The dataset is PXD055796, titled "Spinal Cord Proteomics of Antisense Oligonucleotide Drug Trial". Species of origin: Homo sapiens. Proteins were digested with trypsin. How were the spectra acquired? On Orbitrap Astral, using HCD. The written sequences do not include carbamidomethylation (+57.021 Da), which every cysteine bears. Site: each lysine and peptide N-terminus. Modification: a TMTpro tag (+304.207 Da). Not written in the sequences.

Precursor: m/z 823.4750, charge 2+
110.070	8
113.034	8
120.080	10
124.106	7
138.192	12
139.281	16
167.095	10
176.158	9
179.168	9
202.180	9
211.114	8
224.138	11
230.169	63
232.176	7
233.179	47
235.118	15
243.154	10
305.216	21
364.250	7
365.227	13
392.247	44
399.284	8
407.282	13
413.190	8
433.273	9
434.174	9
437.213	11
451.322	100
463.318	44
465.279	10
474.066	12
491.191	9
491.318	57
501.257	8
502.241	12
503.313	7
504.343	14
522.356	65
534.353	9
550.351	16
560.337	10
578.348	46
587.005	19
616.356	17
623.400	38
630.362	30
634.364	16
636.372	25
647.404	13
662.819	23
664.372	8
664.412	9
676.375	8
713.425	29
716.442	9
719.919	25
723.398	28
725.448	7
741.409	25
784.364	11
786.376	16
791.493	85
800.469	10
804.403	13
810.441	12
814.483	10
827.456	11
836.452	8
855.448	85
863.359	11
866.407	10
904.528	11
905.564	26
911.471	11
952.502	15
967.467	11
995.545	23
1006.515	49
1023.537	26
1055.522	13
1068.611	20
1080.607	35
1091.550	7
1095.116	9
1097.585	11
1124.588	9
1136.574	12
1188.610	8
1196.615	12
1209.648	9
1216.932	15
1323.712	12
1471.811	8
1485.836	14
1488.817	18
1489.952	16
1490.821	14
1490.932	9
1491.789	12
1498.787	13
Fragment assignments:
m/z 451.32: y1
m/z 855.45: b5
m/z 791.49: y5
m/z 522.36: y2
m/z 491.32: b2
m/z 1006.52: b7-NH3
m/z 578.35: b3
m/z 463.32: a2
m/z 392.25: b1
m/z 623.40: y3
m/z 723.40: b4-H2O
m/z 1023.54: b7
m/z 741.41: b4
m/z 995.55: a7
m/z 305.22: tag ion
m/z 1068.61: y7
m/z 550.35: a3
m/z 952.50: b6
m/z 504.34: y2-H2O
m/z 827.46: a5
m/z 560.34: b3-H2O
m/z 814.48: precursor-H2O²⁺
m/z 1124.59: b8
m/z 364.25: a1
Best candidate: SVSYNPATAK (99%)
Modifications: only the fixed ones
Molecular formula: C61[13C]14H122N14[15N]4O22
Theoretical neutral mass: 1644.9332 Da
Explained intensity: 45%
Backbone bonds with an ion: 9 of 9
Organism: Homo sapiens
Measured neutral mass: 1644.935 Da